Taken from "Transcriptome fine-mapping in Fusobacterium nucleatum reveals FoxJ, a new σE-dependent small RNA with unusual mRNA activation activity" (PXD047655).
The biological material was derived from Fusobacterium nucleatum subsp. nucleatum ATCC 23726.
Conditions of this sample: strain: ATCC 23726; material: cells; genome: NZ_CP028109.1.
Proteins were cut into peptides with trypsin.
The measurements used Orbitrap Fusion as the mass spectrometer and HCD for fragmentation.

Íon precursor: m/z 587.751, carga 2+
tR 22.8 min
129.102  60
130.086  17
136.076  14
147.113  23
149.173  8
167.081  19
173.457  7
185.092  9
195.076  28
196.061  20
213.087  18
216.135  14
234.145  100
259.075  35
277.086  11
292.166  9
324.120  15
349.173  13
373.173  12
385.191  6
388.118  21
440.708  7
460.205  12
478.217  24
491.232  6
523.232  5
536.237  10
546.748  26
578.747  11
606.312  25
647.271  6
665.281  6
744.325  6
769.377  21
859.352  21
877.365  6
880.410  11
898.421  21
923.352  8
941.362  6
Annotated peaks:
129.102 → y(1)-H2O
130.086 → y(1)-NH3
136.076 → imm. Y
147.113 → y(1)
213.087 → b(2)-CH4SO
216.135 → y(2)-H2O
234.145 → y(2)
259.075 → b(2)-H2O
277.086 → b(2)
292.166 → internal-YK
349.173 → y(3)
373.173 → internal-KED
385.191 → y(6)(2+)
388.118 → b(3)-H2O
440.708 → y(7)-H2O(2+)
460.205 → y(4)-H2O
478.217 → y(4)
491.232 → y(8)-CH4SO(2+)
523.232 → y(8)(2+)
536.237 → internal-YKED
578.747 → precursor-H2O(2+)
606.312 → y(5)
769.377 → y(6)
877.365 → b(7)-CH4SO
880.410 → y(7)-H2O
898.421 → y(7)
923.352 → b(7)-H2O
941.362 → b(7)
Top candidate: EM[Oxidation]EYKEDSK (0.99)
PTMs: oxidation on M2 | Molecular formula: C48H75N11O21S | Bond coverage: 8 of 8 | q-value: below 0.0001 | Protein's organism: Fusobacterium nucleatum